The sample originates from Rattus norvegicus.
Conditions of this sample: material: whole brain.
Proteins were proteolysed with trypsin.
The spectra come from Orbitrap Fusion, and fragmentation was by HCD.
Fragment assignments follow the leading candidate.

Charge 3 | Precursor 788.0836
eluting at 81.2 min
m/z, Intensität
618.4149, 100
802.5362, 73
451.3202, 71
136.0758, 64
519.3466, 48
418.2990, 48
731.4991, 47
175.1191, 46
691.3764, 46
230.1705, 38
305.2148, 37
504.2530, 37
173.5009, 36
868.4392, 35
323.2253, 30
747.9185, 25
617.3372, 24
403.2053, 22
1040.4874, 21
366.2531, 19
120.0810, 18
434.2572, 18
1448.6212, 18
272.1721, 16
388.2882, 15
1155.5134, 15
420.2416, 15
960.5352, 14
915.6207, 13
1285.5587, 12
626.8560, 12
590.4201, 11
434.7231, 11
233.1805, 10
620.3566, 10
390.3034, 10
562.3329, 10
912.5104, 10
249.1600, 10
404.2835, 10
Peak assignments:
175.1191,y1 +R
403.2053,y4 +GNG
504.2530,y5 +T
617.3372,y6 +L
868.4392,y9 +GGH
434.7231,y9++
1040.4874,y11 +GD
1155.5134,y12 +D
418.2990,b1 +(tmtpro)-I
519.3466,b2 +T
618.4149,b3 +V
731.4991,b4 +I
802.5362,b5 +A
915.6207,b6 +I
390.3034,a1
590.4201,a3
136.0758,imm Y
305.2148,cleaved tag
Possible peptides:
1) (tmtpro)-ITVIAIYEDGDGGHLTGNGR, probability 99%
Modified residues: a TMTpro tag on the N-terminus
Formula: C96[13C]7H165N27[15N]2O34
Calculated monoisotopic mass: 2361.2249 Da
Explained intensity: 59%
Bonds covered: 13 of 19
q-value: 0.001
From protein: Collagen type XII alpha 1 chain (Col12a1, A0A0G2KAJ7)
Position in protein: 2094-2113
Organism: Rattus norvegicus
Precursor neutral mass: 2361.229 Da